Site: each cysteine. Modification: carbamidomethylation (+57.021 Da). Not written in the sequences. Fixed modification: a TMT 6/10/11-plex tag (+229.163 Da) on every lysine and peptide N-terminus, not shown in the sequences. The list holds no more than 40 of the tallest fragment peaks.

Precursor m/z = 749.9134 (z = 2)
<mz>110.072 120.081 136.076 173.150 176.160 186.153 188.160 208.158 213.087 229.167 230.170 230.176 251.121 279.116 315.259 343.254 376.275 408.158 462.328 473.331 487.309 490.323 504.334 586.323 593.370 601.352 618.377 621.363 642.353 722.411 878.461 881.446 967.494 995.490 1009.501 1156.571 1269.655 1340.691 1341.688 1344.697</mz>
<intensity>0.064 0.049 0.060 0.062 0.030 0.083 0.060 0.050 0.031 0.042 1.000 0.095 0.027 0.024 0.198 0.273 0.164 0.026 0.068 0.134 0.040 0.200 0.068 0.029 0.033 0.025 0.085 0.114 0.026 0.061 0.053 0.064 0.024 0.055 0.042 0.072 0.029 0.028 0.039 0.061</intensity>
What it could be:
#1 LFMEMNQK, 99%
Mods: only the fixed ones
Theoretical neutral mass: 1497.8089 Da
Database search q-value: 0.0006
Neutral mass: 1497.812 Da
Matched peaks: [(376.275, "y1 +K"), (504.334, "y2 +Q"), (618.377, "y3 +N"), (878.461, "y5 +EM"), (1009.501, "y6 +M"), (1156.571, "y7 +F"), (343.254, "b1 +L"), (490.323, "b2 +F"), (621.363, "b3 +M"), (881.446, "b5 +EM"), (995.490, "b6 +N"), (487.309, "y2-17"), (601.352, "y3-17"), (315.259, "a1"), (462.328, "a2"), (593.370, "a3"), (967.494, "a6"), (251.121, "FM-28 internal"), (279.116, "FM internal"), (408.158, "FME internal"), (120.081, "imm F"), (230.170, "whole tag")]

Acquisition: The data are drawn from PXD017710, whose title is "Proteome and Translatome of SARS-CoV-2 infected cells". Derived from Homo sapiens. Sample details: run type: fraction series; material: cells; fraction: 7. Protease used: trypsin. Fragmentation by HCD; spectra measured on Q Exactive HF.